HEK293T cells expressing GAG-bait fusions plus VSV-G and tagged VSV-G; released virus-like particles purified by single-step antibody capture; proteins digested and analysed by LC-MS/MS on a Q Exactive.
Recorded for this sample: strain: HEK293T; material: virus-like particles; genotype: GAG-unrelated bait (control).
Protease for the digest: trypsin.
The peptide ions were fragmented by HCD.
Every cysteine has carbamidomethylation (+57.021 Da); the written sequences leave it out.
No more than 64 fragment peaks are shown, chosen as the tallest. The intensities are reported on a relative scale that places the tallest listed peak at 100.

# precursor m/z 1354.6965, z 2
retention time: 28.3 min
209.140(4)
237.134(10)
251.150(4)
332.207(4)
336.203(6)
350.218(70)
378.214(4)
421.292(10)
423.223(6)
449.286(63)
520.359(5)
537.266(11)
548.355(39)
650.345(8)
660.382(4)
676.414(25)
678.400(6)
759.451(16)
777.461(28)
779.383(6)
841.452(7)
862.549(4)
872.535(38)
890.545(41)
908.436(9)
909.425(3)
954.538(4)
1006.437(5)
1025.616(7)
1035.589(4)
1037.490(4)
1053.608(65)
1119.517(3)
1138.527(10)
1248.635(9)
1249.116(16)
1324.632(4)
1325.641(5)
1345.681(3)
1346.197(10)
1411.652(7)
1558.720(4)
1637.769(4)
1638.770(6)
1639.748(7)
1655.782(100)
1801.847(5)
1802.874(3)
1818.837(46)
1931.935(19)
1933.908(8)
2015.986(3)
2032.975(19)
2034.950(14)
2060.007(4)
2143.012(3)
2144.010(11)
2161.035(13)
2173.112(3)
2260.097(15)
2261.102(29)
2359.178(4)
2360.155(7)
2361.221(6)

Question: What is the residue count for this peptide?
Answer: It has 23 residues.

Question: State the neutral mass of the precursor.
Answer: Applying (m/z − 1.00728) × 2 yields 2707.378 Da.

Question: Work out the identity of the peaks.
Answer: 209.14 is int HV-CO | 237.13 is int HV | 251.15 is int LH | 332.21 is b3-H2O | 336.20 is int HVV | 350.22 is b3 | 421.29 is a4 | 423.22 is y3 | 449.29 is b4 | 520.36 is a5 | 537.27 is y4 | 548.36 is b5 | 650.35 is y5 | 676.41 is b6 | 759.45 is b7-H2O | 777.46 is b7 | 862.55 is a8 | 872.54 is b8-H2O | 890.55 is b8 | 908.44 is y7 | 1025.62 is a9 | 1035.59 is b9-H2O | 1053.61 is b9 | 1138.53 is y9 | 1324.63 is y11 | 1325.64 is y11 isotope | 1345.68 is precursor-H2O++ | 1411.65 is y12 | 1558.72 is y13 | 1637.77 is y14-H2O | 1638.77 is y14-H2O isotope | 1655.78 is y14 | 1818.84 is y15 | 1931.94 is y16 | 2032.98 is y17 | 2143.01 is y18-H2O | 2144.01 is y18-NH3 | 2161.04 is y18 | 2260.10 is y19 | 2261.10 is y19 isotope | 2359.18 is y20

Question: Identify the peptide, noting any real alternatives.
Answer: VLHVVQTLYPFSSVTEEELNFEK
Confidence: 99%

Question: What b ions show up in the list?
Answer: b3, b4, b5, b6, b7, b8 and b9.